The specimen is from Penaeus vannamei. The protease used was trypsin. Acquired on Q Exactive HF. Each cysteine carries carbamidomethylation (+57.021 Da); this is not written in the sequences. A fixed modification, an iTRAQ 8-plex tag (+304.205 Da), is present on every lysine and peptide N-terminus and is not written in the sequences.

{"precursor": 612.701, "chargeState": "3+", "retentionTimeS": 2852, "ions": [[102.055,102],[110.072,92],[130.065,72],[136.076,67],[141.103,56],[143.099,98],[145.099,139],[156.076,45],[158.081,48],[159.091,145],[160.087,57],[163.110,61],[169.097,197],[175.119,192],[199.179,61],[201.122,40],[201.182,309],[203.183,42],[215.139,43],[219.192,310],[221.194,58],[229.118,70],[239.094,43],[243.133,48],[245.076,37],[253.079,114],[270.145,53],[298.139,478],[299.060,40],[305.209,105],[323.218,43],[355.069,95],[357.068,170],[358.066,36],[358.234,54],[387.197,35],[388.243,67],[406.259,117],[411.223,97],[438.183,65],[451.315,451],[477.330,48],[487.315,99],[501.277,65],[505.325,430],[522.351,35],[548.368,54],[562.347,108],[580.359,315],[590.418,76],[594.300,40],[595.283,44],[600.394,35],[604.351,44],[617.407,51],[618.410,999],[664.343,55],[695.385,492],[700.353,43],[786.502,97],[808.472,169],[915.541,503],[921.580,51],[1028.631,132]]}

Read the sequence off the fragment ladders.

Converting the precursor at m/z 612.701 (3+) to neutral mass gives 1835.081 Da.

y ions in order from the C-terminus, measured from water plus a proton (19.018):
y1 451.315: +432.297 = K(+304.21)
y2 580.359: +129.044 = E
y3 695.385: +115.026 = D
y4 808.472: +113.087 = L/I
End of the y ladder to MH+: 1027.62 = a gap that this step does not resolve

b series, reading in from the N-terminus, initial value a proton (1.007):
b1 406.259: +405.252 = T with the terminal +304.21
b2 505.325: +99.066 = V
b3 618.410: +113.085 = L/I
b5 786.502: +168.092 = a gap (could be A + P, in either order)
b6 915.541: +129.039 = E
b7 1028.631: +113.090 = L/I

The steps fix TVL<168.092>ELLDEK, where a mass stands for residues that they leave open. L stands for leucine or isoleucine, which have the same mass.

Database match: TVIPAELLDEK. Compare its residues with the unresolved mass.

PA weighs 168.090, for the gap of 168.092.
The peptide's calculated mass is 1835.087 Da.

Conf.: 99%
Fragment assignments: 618.410: b3 | 915.541: b6 | 695.385: y3 | 298.139: internal PAE | 451.315: y1 | 505.325: b2 | 580.359: y2 | 169.097: internal PA | 808.472: y4 | 1028.631: b7 | 406.259: b1 | 562.347: y2-H2O | 305.209: tag ion | 102.055: imm E | 487.315: b2-H2O | 786.502: b5 | 411.223: internal IPAE | 590.418: a3 | 229.118: internal LD | 141.103: internal PA-CO | 243.133: internal EL | 477.330: a2 | 215.139: internal EL-CO | 201.122: internal LD-CO | 245.076: internal DE | 600.394: b3-H2O